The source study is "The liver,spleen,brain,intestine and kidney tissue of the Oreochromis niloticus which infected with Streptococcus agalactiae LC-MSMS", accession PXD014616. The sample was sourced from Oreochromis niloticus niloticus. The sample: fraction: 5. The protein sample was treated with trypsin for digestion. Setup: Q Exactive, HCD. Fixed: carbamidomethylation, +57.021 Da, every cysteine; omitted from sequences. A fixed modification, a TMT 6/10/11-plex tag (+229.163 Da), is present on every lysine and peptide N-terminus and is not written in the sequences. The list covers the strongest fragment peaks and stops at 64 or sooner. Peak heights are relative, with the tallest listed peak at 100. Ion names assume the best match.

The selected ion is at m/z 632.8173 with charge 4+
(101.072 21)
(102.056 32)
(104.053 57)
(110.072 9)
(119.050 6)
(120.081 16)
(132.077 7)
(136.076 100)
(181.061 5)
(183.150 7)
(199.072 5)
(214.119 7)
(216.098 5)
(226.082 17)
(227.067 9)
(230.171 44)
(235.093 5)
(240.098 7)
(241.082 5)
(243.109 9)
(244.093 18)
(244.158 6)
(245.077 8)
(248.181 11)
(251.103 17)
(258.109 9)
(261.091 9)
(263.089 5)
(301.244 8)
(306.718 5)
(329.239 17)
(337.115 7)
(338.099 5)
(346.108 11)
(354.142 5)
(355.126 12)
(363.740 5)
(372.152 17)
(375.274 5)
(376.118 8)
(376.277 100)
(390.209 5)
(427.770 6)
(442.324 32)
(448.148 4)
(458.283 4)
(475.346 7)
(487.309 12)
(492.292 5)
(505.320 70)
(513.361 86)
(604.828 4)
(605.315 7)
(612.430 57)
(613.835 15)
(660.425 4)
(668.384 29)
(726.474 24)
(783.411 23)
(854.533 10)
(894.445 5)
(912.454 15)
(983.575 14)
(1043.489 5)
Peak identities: 376.28 -> y1+ +K | 505.32 -> y2+ +E | 668.38 -> y3+ +Y | 783.41 -> y4+ +D | 912.45 -> y5+ +E | 1043.49 -> y6+ +M | 329.24 -> b1+ +V | 442.32 -> b2+ +L | 513.36 -> b3+ +A | 612.43 -> b4+ +V | 726.47 -> b5+ +N | 854.53 -> b6+ +Q | 983.58 -> b7+ +E | 487.31 -> y2-H2O+ | 244.16 -> y2-H2O++ | 894.45 -> y5-H2O+ | 301.24 -> a1+ | 214.12 -> int(VN) | 216.10 -> int(EN-CO) | 226.08 -> int(EN-H2O) | 227.07 -> int(ED-H2O) | 235.09 -> int(MM-CO) | 240.10 -> int(QE-H2O) | 243.11 -> int(NQ) | 244.09 -> int(EN) | 245.08 -> int(ED) | 258.11 -> int(QE) | 261.09 -> int(ME) | 263.09 -> int(MM) | 354.14 -> int(NQE-H2O) | 372.15 -> int(NQE) | 376.12 -> int(MED) | 101.07 -> immonium Q | 102.06 -> immonium E | 104.05 -> immonium M | 136.08 -> immonium Y | 230.17 -> intact tag
Assignment: VLAVNQENEQMMEDYEK (0.99)
Mods: only the fixed ones; Calculated mass: 2527.2340 Da; Mass error: +2.4 ppm; Share of listed intensity explained: 82%; Backbone bonds with an ion: 13 of 16; From protein: Actinin alpha 4 (ACTN4, A0A669F440); Taxon: Oreochromis niloticus; Observed mass: 2527.240 Da; Residues the ladder does not order: N8-M11